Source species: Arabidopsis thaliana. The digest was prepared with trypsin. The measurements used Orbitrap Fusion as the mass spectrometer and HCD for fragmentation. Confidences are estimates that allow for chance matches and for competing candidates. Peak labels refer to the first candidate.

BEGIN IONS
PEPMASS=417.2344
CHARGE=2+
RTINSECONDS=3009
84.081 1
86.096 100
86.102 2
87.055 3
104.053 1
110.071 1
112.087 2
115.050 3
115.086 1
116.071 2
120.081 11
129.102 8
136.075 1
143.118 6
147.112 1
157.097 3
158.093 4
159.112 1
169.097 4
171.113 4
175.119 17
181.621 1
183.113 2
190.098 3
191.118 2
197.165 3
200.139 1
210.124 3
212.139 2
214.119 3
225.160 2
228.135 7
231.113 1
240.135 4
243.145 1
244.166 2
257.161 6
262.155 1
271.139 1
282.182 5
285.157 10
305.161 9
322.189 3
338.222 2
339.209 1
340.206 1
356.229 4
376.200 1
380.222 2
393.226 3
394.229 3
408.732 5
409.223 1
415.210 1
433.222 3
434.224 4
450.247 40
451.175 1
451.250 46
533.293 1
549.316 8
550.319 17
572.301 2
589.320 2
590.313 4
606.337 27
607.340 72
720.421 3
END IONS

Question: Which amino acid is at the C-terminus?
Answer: R (arginine).

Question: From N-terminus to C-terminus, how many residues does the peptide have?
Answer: 9 residues in total.

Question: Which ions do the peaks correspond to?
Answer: y1 +R at 175.119 | y2 +F at 322.189 | y3 +A at 393.226 | y4 +G at 450.247 | y5 +V at 549.316 | y6 +G at 606.337 | b2 +GG at 115.050 | b3 +L at 228.135 | b4 +G at 285.157 | y1-NH3 at 158.093 | y2-NH3 at 305.161 | y3-NH3 at 376.200 | y4-NH3 at 433.222 | b3-H2O at 210.124 | a2 at 87.055 | a3 at 200.139 | a4 at 257.161 | GV-CO internal at 129.102 | GL-CO internal at 143.118 | GV internal at 157.097 | GL internal at 171.113 | GVG internal at 214.119 | imm(L/I) at 86.096 | imm(R-NH3) at 112.087 | imm(F) at 120.081

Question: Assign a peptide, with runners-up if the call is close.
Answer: GGLGVGAFR
Posterior probability: 99%